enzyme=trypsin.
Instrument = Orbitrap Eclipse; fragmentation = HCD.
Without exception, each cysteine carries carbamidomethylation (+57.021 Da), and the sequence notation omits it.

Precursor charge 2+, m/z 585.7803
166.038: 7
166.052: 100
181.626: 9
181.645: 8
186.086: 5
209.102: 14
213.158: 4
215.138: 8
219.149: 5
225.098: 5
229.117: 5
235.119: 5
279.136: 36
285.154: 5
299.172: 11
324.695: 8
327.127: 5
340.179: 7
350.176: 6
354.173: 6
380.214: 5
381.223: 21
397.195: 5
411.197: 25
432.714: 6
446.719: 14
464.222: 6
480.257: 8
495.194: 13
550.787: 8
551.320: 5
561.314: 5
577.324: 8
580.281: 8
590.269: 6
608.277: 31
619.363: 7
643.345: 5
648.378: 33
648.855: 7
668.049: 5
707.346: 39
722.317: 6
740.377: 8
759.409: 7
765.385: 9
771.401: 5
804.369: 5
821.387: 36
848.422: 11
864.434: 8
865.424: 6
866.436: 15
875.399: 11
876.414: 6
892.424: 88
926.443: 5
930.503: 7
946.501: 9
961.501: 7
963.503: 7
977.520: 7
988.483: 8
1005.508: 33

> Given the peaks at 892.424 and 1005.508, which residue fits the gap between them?
Observed 113.084, residue mass 113.084, matched to leucine or isoleucine (L/I).

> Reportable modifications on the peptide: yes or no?
Yes, modified as follows: oxidation on M11.

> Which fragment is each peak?
y_1 +M(+15.99) = 166.052 | y_2 +I = 279.136 | y_3 +A = 350.176 | y_8 = 848.422 | b_2 +AH = 209.102 | b_5 +NGD = 495.194 | b_6 +L = 608.277 | b_7 +V = 707.346 | b_7 2+ = 354.173 | b_8 +N = 821.387 | b_8 2+ = 411.197 | b_9 +A = 892.424 | b_9 2+ = 446.719 | b_10 +I = 1005.508 | y_2-CH4SO = 215.138 | b_6-H2O = 590.269 | b_8-NH3 = 804.369 | b_9-NH3 = 875.399 | b_10-NH3 = 988.483 | a_6 = 580.281 | a_9 = 864.434 | a_10 = 977.520 | int(NA) = 186.086 | int(LV) = 213.158 | int(DL) = 229.117 | int(VNA) = 285.154 | int(NAI) = 299.172

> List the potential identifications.
AHNGDLVNAIM(+15.99), 99%